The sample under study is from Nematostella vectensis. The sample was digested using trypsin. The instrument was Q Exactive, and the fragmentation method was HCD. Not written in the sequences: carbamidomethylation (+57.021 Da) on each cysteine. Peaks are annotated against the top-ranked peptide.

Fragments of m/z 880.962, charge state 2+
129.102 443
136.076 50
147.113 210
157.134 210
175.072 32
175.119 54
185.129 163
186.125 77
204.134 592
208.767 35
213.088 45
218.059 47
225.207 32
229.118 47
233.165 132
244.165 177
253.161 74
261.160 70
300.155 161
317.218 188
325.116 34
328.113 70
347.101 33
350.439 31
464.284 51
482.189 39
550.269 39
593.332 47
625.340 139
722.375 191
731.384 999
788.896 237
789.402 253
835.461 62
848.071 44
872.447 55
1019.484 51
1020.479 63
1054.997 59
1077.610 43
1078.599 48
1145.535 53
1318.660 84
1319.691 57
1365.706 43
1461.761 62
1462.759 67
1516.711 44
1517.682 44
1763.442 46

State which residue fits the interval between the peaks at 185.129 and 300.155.
Here the gap is 115.026, a match for aspartate (D) with its residue mass of 115.027.

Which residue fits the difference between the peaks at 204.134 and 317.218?
The difference is 113.084, which corresponds to leucine or isoleucine (L/I), residue mass 113.084.

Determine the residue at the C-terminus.
The residue is lysine (K).

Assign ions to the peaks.
147.113 [y(1) +K] | 204.134 [y(2) +G] | 317.218 [y(3) +I] | 464.284 [y(4) +F] | 593.332 [y(5) +E] | 722.375 [y(6) +E] | 835.461 [y(7) +I] | 1077.610 [y(9) +NK] | 625.340 [y(11)^2+ +TA] | 1461.761 [y(13) +PD] | 731.384 [y(13)^2+] | 788.896 [y(14)^2+ +D] | 185.129 [b(2) +AL] | 300.155 [b(3) +D] | 129.102 [y(1)-H2O] | 186.125 [y(2)-H2O] | 157.134 [a(2)] | 872.447 [precursor-NH3^2+] | 213.088 [int(DP)] | 229.118 [int(LD)] | 233.165 [int(FI-CO)] | 261.160 [int(FI)] | 328.113 [int(DPD)] | 789.402 [y(14)^2+ M+1] | 1462.759 [y(13) M+1]

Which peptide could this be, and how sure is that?
ALDPDTANKIEEFIGK (fairly confident)

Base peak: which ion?
The annotation at m/z 731.384 is y(13)^2+, which stands for the last 13 residues (PDTANKIEEFIGK), charge 2+.

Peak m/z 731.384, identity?
The signal at m/z 731.384 corresponds to y(13)^2+, namely the last 13 residues (PDTANKIEEFIGK), charge 2+.